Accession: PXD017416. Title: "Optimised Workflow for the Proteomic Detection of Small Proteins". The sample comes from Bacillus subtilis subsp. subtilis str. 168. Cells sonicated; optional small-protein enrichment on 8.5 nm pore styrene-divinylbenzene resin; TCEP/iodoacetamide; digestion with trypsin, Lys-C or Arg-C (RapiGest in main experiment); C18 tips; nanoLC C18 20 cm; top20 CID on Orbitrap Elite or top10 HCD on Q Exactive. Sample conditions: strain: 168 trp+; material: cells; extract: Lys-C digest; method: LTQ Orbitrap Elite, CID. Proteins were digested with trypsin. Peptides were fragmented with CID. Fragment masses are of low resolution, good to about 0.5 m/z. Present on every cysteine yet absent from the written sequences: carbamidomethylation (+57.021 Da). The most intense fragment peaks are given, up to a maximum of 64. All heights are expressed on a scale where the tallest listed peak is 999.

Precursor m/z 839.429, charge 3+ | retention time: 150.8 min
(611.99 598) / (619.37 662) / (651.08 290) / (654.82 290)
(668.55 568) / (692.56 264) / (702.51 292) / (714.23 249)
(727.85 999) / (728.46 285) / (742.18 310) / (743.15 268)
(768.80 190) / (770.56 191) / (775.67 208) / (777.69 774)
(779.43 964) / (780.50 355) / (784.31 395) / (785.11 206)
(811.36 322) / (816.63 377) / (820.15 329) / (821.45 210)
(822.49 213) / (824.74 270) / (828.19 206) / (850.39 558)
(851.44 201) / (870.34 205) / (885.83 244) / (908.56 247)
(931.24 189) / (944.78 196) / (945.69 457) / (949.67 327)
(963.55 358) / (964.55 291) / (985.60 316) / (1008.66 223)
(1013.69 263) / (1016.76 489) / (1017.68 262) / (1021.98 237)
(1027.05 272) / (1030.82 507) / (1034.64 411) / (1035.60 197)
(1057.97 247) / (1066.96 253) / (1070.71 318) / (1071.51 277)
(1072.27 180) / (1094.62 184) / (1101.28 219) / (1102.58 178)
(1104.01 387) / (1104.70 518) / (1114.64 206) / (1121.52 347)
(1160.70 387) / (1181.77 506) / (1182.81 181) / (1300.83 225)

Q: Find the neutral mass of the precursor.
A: 2515.265 Da, i.e. (m/z − 1.00728) × 3.

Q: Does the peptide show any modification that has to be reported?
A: No modifications to list.

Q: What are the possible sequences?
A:
  VPLFGICLGHQLFALACGANTEK (secure)

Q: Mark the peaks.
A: 619.37 is y6+; 779.43 is y7+; 850.39 is y8+; 963.55 is y9+; 1034.64 is y10+; 1181.77 is y11+; 945.69 is y17++; 1030.82 is y19++; 1104.01 is y20++; 1160.70 is y21++; 1094.62 is b10+; 611.99 is b11++; 668.55 is b12++; 742.18 is b13++; 777.69 is b14++; 949.67 is b17++; 1013.69 is b19++; 1070.71 is b20++; 1121.52 is b21++; 851.44 is y8+ iso1; 1035.60 is y10+ iso1; 1182.81 is y11+ iso1

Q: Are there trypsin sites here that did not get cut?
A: There are none.

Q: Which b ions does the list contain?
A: b10, b11, b12, b13, b14, b17, b19, b20 and b21.

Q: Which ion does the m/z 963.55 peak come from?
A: The identity of the m/z 963.55 peak is y9+: the last 9 residues (LACGANTEK), charge 1+.

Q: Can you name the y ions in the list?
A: y6, y7, y8, y9, y10, y11, y17, y19, y20 and y21.